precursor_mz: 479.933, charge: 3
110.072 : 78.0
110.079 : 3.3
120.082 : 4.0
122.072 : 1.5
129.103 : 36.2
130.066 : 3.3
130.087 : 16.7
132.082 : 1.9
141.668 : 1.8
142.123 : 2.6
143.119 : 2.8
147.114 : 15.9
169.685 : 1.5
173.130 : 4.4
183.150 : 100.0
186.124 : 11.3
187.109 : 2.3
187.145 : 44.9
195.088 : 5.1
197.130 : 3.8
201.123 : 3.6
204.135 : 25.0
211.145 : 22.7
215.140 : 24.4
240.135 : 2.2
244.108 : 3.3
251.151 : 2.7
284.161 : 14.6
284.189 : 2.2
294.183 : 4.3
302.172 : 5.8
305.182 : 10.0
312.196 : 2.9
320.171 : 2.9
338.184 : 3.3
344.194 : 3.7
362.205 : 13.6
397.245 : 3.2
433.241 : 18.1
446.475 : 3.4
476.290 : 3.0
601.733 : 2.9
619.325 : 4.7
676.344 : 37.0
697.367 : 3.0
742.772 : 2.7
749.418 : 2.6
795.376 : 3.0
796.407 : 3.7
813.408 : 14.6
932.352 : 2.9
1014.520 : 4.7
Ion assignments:
147.114: y(1)
204.135: y(2)
305.182: y(3)
362.205: y(4)
433.241: y(5)
619.325: y(6)
676.344: y(7)
813.408: y(8)
211.145: b(2)
312.196: b(3)
129.103: y(1)-H2O
130.087: y(1)-NH3
186.124: y(2)-H2O
187.109: y(2)-NH3
344.194: y(4)-H2O
294.183: b(3)-H2O
183.150: a(2)
173.130: int(LS-CO)
187.145: int(LT-CO)
195.088: int(HG)
197.130: int(LT-H2O)
201.123: int(LS)
215.140: int(LT)
244.108: int(GW)
251.151: int(LH)
284.161: int(TLS-H2O)
302.172: int(TLS)
320.171: int(SLH-H2O)
338.184: int(SLH)
110.072: immonium H
Matches:
1) PLTLSLHGWAGTGK 99%
Calculated monoisotopic mass: 1436.7776 Da
Cleavages seen: 10 of 13
Protein: Torsin-1B (TOR1B, O14657)
Location: 102-115
Order not shown by the fragments: P1-L2, L4-L6

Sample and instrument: The sample originates from Homo sapiens. Digestion: trypsin. Dissociation method: HCD.